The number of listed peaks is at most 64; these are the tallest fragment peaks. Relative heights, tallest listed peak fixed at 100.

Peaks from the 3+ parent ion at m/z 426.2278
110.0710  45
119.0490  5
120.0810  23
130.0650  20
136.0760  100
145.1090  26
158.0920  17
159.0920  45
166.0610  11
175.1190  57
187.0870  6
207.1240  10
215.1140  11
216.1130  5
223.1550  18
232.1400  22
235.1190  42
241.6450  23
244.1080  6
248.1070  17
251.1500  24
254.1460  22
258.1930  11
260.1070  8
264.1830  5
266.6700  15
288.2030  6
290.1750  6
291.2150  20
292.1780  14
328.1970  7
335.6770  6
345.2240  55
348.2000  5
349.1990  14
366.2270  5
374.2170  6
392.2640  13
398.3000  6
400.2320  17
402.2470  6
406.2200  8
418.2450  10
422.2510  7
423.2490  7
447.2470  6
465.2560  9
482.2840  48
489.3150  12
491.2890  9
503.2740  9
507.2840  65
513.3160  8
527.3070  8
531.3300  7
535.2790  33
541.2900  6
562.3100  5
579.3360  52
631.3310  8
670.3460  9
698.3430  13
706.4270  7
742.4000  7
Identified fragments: 175.1190 y1 +R; 232.1400 y2 +G; 345.2240 y3 +L; 482.2840 y4 +H; 241.6450 y4++; 579.3360 y5 +P; 290.1750 y5++; 742.4000 y6 +Y; 292.1780 b1 +(+144.10)-F; 349.1990 b2 +G; 535.2790 b3 +W; 698.3430 b4 +Y; 158.0920 y1-NH3; 215.1140 y2-NH3; 328.1970 y3-NH3; 465.2560 y4-NH3; 562.3100 y5-NH3; 264.1830 a1; 507.2840 a3; 670.3460 a4; 207.1240 int. PH-CO; 216.1130 int. GW-CO; 223.1550 int. HL-CO; 235.1190 int. PH; 244.1080 int. GW; 251.1500 int. HL; 110.0710 imm. H; 120.0810 imm. F; 136.0760 imm. Y; 159.0920 imm. W; 145.1090 tag ion
Interpretation: (+144.10)-FGWYPHLGR, firm
PTMs: an iTRAQ 4-plex tag on the N-terminus
Molecular formula: C60[13C]3H85N16[15N]O12
Explained intensity: 72%
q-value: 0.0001
Organism: Mus musculus
Residues the ladder does not order: none

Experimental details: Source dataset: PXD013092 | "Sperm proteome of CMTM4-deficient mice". The sample is from Mus musculus. Recorded for this sample: material: sperm; itraq mix: Cmtm4 knockout and wild type. Enzyme: trypsin. Measured on Q Exactive.